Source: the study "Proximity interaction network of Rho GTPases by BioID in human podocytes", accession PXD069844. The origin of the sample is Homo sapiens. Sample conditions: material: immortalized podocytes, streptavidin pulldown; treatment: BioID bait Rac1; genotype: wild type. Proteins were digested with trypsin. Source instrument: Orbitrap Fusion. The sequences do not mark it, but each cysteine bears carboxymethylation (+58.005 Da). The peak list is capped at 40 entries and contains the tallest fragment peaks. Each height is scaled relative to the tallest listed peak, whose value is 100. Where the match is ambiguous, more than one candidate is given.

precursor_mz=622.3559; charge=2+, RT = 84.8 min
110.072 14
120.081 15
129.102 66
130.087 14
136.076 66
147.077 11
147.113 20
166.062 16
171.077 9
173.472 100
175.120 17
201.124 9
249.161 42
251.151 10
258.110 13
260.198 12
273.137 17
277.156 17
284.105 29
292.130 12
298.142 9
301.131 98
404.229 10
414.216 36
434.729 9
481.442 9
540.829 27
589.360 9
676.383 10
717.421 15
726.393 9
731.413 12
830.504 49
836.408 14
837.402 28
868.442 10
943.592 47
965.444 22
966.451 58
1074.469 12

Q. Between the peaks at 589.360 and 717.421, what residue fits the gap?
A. The interval measures 128.061 and matches glutamine (Q), residue mass 128.059.

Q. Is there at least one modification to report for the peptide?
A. Negative.

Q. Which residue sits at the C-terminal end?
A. K = lysine.

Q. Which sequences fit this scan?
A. YHILQESLIK
Probability correct: 0.99

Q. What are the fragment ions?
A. 301.13 [b2] | 129.10 [y1-H2O] | 136.08 [imm(Y)] | 830.50 [y7] | 943.59 [y8] | 414.22 [b3] | 540.83 [y9++] | 147.11 [y1] | 273.14 [a2] | 717.42 [y6] | 130.09 [y1-NH3] | 110.07 [imm(H)] | 258.11 [int. QE] | 260.20 [y2] | 251.15 [int. HI] | 589.36 [y5] | 201.12 [int. SL]

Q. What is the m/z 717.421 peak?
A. The ion observed at m/z 717.421 is y6. It represents the last 6 residues (QESLIK), charge 1+.

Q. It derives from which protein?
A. Myotubularin-related protein 9 (MTMR9, Q96QG7), residues 271 to 280.

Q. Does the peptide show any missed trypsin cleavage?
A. No.